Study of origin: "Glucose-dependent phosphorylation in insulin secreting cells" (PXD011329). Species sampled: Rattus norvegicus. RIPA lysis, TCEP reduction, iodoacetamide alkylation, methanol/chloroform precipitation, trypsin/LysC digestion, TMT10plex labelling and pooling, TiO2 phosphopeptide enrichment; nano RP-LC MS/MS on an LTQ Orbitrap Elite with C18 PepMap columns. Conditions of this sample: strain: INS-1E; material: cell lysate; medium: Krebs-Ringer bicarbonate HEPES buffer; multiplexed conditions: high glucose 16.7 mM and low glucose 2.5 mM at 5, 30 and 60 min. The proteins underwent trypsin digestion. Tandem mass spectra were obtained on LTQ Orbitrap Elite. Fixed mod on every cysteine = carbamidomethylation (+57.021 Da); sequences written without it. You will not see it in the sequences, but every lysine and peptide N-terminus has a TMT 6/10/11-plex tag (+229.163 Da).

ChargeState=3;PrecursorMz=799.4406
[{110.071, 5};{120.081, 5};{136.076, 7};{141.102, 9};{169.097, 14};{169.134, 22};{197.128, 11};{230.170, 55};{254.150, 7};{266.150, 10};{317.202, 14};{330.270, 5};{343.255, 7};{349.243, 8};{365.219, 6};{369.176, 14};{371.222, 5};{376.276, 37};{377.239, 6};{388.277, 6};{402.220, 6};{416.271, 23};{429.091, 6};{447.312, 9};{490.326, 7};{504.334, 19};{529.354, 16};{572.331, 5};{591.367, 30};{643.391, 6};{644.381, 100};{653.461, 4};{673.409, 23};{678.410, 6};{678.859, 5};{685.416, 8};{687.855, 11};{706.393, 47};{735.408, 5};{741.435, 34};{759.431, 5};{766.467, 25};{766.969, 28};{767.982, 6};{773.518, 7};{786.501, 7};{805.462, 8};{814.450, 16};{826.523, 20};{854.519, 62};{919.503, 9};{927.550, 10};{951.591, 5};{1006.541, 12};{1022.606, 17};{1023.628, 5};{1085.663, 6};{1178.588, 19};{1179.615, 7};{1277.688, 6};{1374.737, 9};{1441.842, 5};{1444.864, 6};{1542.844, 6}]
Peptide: SVIDPIPAPVGDSNVDSGAK
Assignment confidence: 0.99
PTMs: only the fixed ones; Molecular formula: C99[13C]8H176N24[15N]2O35; Precursor error: -0.0 ppm; Stretches of unproven order: P7-A8, P9-V10, G11-D12
Peak identities: 141.102 internal-PA-28; 169.097 internal-PA; 169.134 internal-PV-28; 197.128 internal-PV; 230.170 whole tag; 254.150 internal-PVG; 266.150 internal-PAP; 317.202 b1; 365.219 internal-PAPV; 369.176 internal-PVGD; 376.276 y1; 388.277 a2; 416.271 b2; 447.312 y2; 504.334 y3; 529.354 b3; 591.367 y4; 644.381 b4; 687.855 y12^2; 706.393 y5; 741.435 b5; 805.462 y6; 826.523 a6; 854.519 b6; 919.503 y7; 1006.541 y8; 1022.606 b8; 1178.588 y10